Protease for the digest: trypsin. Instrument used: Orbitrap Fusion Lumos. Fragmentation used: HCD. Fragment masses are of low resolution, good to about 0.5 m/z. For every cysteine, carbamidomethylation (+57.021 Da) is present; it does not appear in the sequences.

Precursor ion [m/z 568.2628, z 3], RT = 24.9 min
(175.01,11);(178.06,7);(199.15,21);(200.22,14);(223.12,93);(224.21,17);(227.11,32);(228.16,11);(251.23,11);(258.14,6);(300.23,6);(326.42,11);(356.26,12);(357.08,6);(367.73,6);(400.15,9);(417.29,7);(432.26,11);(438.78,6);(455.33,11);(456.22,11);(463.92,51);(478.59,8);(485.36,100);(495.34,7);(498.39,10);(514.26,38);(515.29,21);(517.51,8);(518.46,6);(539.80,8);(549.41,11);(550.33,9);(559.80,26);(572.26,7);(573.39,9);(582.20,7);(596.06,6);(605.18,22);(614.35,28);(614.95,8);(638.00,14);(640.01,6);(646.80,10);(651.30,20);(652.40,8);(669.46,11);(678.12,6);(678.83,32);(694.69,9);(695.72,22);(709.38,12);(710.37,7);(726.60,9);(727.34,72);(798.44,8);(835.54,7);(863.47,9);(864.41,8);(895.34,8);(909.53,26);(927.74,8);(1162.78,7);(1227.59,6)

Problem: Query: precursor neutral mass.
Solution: Multiplying (m/z − 1.00728) by 3 gives a neutral mass of 1701.767 Da.

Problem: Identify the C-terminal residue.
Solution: Arginine [R].

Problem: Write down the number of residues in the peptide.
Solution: Peptide length = 14 residues.

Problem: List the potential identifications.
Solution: SYPEEGLEM[Oxidation]HPLER - very high, 99%

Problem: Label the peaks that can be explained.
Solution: {"y1": 175.01, "y3": 417.29, "y4": 514.26, "y5": 651.30, "y5(2+)": 326.42, "y6": 798.44, "y7(2+)": 463.92, "y9(2+)": 549.41, "y12(2+)": 727.34, "y12(3+)": 485.36, "b2": 251.23, "y7-H2O(2+)": 455.33, "y11-H2O(2+)": 669.46, "a2": 223.12, "y3-NH3 or y6(2+)": 400.15, "y5 iso1": 652.40}

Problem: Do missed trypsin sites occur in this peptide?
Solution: None.

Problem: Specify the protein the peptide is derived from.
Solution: Insulin receptor substrate 1 (IRS1, P35568, Homo sapiens), residues 581 to 594.

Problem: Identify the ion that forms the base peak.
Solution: At m/z 485.36 the ion is y12(3+), which denotes the last 12 residues (PEEGLEMHPLER), charge 3+.